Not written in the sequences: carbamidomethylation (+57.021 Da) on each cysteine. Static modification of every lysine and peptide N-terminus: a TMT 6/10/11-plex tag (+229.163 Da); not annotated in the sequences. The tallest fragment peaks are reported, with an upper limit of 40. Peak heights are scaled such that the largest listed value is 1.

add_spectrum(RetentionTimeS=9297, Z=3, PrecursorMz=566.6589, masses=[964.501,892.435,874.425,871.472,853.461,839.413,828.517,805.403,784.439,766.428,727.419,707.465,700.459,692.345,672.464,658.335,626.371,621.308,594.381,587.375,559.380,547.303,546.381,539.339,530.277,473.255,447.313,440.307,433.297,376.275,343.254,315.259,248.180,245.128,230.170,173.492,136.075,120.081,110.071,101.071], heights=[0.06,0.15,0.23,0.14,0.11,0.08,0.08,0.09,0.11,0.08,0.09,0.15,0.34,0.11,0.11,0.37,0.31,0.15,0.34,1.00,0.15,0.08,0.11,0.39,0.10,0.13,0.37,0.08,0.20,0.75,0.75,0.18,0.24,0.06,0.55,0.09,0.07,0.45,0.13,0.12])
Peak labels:
- imm(Q), 101.071
- imm(F), 120.081
- whole tag, 230.170
- y(1), 376.275
- y(2), 447.313
- b(2), 473.255
- b(3), 530.277
- y(3), 594.381
- b(4), 658.335
- y(4), 707.465
- b(5), 805.403
- b(6)-H2O, 874.425
- b(6), 892.435
Putative IDs:
#1 QDGQFSVLFAK (confidence 0.99)
Monoisotopic mass: 1696.9554 Da; Error: -0.3 ppm; Share of listed intensity explained: 42%; Bond coverage: 9 of 10; Neutral mass: 1696.955 Da; Order taken from the database: Q1-D2
Likely also present: IPFLQSGTSYK/3 at m/z 567.00, with b(2) 440.307, y(2) 539.339, b(3) 587.375, y(3) 626.371, b(4) 700.459, y(4) 727.419, y(5) 784.439, b(5) 828.517, y(6) 871.472

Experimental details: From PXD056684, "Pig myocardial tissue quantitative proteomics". Species of origin: Sus scrofa domesticus. Experimental condition: strain: Large White; material: myocardial tissue. Digestion protease: trypsin. Peptides were fragmented with HCD and the spectra were recorded on Orbitrap Fusion.